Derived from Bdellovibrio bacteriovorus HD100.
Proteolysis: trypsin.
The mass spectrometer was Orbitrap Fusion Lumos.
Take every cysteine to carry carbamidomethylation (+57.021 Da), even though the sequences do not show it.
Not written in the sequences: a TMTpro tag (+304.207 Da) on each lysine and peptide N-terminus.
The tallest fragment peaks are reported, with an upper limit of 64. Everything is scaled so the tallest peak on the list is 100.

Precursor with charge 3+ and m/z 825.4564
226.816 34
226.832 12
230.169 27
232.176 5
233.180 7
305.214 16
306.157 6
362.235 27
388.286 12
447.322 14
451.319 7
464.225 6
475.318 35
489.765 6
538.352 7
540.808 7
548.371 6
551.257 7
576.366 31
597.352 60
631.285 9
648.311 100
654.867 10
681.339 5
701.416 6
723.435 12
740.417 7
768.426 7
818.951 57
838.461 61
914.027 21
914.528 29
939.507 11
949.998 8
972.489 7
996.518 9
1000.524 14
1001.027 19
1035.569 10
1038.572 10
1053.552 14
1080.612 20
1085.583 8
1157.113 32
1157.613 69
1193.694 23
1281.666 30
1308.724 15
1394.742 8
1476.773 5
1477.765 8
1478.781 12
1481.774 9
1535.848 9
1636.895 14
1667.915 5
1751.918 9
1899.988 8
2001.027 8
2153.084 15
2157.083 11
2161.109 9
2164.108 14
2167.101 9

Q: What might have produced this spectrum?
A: GITFDTGGLDIKPSSAMR
Probability correct: 0.99

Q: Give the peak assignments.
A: 305.214 tag ion, 306.157 y2, 362.235 b1, 447.322 a2, 464.225 y4, 475.318 b2, 540.808 y7^2+, 548.371 a3, 551.257 y5, 576.366 b3, 597.352 y8^2+, 631.285 y6-17, 648.311 y6, 654.867 y9^2+, 723.435 b4, 768.426 y12^2+, 818.951 y13^2+, 838.461 b5, 914.027 b12^2+, 914.528 b12^2+ isotope, 939.507 b6, 949.998 y15^2+, 1000.524 y16^2+, 1001.027 y16^2+ isotope, 1053.552 b8, 1080.612 y7, 1193.694 y8, 1281.666 b10, 1308.724 y9, 1394.742 b11, 1535.848 y12, 1636.895 y13, 1751.918 y14

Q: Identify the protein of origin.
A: Aminopeptidase (AZI86_18895, A0A150WDK2), residues 282 to 299 (not unique: other genes encoding it, 3).